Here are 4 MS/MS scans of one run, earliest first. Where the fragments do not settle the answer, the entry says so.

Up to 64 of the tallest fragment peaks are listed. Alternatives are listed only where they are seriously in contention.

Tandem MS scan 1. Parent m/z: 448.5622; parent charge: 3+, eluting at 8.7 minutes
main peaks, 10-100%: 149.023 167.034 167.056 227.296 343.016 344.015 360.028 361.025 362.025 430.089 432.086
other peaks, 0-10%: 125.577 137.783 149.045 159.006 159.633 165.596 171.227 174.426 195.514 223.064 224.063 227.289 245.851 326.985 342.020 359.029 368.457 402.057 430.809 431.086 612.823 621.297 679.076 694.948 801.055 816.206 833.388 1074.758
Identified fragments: none
Best candidate: none found

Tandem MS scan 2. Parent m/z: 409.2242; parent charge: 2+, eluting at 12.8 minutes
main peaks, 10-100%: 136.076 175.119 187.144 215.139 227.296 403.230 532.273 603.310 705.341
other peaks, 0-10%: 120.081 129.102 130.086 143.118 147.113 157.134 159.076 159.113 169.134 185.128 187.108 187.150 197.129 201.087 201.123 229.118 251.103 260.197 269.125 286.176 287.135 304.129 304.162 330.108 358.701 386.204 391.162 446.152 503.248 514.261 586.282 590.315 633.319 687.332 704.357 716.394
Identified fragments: 175.119 y1 +R | 304.162 y2 +E | 403.230 y3 +V | 532.273 y4 +E | 603.310 y5 +A | 716.394 y6 +L | 358.701 y6^2 | 215.139 b2 +TL | 286.176 b3 +A | 287.135 y2-17 | 386.204 y3-17 | 514.261 y4-18 | 586.282 y5-17 | 197.129 b2-18 | 187.144 a2 | 157.134 int. LA-28 | 185.128 int. LA | 201.087 int. AE | 201.123 int. EV-28 | 229.118 int. EV
Best candidate: TLAEVER [strong]

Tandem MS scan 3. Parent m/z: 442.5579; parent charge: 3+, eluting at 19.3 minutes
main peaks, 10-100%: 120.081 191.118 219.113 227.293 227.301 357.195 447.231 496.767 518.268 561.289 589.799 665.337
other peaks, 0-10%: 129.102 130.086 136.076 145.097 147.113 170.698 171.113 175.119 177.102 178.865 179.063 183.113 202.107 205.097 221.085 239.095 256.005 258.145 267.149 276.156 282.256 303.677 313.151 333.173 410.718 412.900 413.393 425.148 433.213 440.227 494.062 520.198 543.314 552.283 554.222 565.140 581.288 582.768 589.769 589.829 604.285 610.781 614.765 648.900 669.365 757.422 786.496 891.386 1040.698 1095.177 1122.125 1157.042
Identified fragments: 175.119 y1 +R | 440.227 y6^2 | 496.767 y7^2 +I | 561.289 y8^2 +E | 589.799 y9^2 +G | 205.097 b2 +FG | 552.283 y8-18^2 | 581.288 y9-17^2 | 177.102 a2 | 120.081 F immonium | 136.076 Y immonium
Best candidate: FGEIREYQQR [moderate]

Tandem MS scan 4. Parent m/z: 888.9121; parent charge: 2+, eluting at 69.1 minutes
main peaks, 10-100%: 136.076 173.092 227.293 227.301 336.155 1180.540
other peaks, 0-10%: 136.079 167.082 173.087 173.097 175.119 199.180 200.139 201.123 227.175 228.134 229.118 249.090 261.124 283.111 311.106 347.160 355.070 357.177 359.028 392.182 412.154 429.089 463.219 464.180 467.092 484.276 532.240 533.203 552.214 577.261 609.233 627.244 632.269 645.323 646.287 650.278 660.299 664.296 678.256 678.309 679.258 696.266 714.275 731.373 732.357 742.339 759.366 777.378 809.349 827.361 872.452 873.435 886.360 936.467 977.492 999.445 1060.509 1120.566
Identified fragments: none
Best candidate: unknown

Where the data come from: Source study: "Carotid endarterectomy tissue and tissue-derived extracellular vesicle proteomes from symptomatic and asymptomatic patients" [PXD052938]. The sample originates from Homo sapiens. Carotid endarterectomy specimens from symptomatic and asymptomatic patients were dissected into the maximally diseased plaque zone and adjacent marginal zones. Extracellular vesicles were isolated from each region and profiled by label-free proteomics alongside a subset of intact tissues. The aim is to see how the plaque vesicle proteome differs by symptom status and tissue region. Enzyme: trypsin. Instrument: Orbitrap Exploris 480 (fragmentation by HCD).